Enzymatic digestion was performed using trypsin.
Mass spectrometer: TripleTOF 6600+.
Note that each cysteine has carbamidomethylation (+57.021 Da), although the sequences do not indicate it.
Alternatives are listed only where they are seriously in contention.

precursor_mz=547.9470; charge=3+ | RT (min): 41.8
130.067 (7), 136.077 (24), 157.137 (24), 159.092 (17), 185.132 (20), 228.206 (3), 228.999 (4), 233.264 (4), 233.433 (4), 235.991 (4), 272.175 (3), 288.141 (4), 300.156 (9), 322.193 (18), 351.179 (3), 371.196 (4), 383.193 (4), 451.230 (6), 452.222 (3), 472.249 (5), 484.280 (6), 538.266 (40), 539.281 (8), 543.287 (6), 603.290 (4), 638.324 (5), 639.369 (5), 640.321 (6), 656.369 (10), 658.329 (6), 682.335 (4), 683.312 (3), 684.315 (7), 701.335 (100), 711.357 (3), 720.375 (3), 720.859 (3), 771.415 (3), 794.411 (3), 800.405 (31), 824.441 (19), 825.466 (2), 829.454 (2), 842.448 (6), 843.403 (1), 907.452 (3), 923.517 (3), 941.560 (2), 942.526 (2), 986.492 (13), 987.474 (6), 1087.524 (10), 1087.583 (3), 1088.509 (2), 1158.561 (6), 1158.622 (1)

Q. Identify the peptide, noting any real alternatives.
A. AIADIATWVYSEFR, 99%

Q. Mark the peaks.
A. imm Y 136.077 | a2 157.137 | imm W 159.092 | b2 185.132 | internal-IAD 300.156 | y2 322.193 | b4 371.196 | y3 451.230 | b5 484.280 | y4 538.266 | b7 656.369 | y5-H2O 683.312 | y5-NH3 684.315 | y5 701.335 | y12-NH3++ 720.859 | y6 800.405 | b8-H2O 824.441 | b8 842.448 | b9-H2O 923.517 | y7 986.492 | y8 1087.524 | y9 1158.561

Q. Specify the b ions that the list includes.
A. b2, b4, b5, b7 and b8.

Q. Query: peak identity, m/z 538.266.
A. The ion observed at m/z 538.266 is y4. It represents the last 4 residues (SEFR), charge 1+.

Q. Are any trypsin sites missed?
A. Zero missed sites.